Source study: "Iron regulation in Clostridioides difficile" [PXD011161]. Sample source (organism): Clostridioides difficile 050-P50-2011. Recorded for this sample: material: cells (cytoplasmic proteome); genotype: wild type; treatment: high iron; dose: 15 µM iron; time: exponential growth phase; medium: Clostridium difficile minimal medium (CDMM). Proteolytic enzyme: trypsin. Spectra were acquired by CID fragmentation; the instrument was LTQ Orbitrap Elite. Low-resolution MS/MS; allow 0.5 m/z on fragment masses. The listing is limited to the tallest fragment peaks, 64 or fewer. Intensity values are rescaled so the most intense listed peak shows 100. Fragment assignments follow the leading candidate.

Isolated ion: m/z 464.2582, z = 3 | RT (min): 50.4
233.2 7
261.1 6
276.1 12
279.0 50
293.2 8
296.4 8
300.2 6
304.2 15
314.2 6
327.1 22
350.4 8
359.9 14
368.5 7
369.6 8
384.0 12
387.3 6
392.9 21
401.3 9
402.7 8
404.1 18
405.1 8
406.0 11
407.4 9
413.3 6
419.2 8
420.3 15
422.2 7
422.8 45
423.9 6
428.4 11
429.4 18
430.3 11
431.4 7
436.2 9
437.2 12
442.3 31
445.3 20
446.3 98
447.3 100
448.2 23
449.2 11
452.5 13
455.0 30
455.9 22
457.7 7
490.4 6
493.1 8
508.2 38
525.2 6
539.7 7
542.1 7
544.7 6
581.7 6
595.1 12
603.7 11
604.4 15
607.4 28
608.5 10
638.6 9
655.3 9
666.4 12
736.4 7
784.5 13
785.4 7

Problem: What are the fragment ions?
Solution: 407.4 = y3, 508.2 = y4, 607.4 = y5, 304.2 = y5++, 736.4 = y6, 603.7 = y11++, 655.3 = b7, 784.5 = b8, 392.9 = b8++, 442.3 = b9++, 490.4 = y4-H2O, 608.5 = y5 M+1, 785.4 = b8 M+1

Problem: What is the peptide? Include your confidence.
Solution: ALQATGLEVTM(+15.99)IK
Reliability: 0.99

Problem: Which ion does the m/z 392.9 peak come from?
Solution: m/z 392.9 is due to b8++, that is, the first 8 residues (ALQATGLE), charge 2+.